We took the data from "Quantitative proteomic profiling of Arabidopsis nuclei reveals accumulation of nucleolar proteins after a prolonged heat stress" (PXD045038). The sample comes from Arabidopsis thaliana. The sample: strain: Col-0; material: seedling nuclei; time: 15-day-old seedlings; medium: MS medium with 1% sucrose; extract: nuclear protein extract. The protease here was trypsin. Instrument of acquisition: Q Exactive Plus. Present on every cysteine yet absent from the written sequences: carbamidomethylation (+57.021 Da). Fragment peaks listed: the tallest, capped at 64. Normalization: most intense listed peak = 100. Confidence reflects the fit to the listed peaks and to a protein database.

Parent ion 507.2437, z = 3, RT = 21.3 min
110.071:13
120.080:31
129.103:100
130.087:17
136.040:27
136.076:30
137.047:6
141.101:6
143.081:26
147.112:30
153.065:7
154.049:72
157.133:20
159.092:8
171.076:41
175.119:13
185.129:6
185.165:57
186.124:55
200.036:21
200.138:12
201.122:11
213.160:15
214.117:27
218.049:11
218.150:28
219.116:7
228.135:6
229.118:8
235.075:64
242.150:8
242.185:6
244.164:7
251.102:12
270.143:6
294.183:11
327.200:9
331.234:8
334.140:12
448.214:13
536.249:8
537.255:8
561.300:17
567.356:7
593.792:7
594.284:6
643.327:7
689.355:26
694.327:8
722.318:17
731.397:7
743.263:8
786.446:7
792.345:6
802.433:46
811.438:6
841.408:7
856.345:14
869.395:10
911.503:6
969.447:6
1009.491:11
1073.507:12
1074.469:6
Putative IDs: {"SM[+15.9949]VIDM[+15.9949]EDHVLKA": 0.99}
Modifications: oxidation on M2 and oxidation on M6
Molecular formula: C63H106N16O23S2
Calculated mass: 1518.7058 Da
Matched intensity: 22%
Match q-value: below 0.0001
Labelled peaks: 110.07 Imm-H; 171.08 b2-CH4SO; 200.14 y2-H2O; 201.12 y2-NH3; 218.15 y2; 235.08 b2; 270.14 b3-CH4SO; 331.23 y3; 334.14 b3; 537.26 y9 2+; 567.36 y5; 593.79 y10 2+; 643.33 y11 2+; 811.44 y7; 1009.49 y9-CH4SO; 1073.51 y9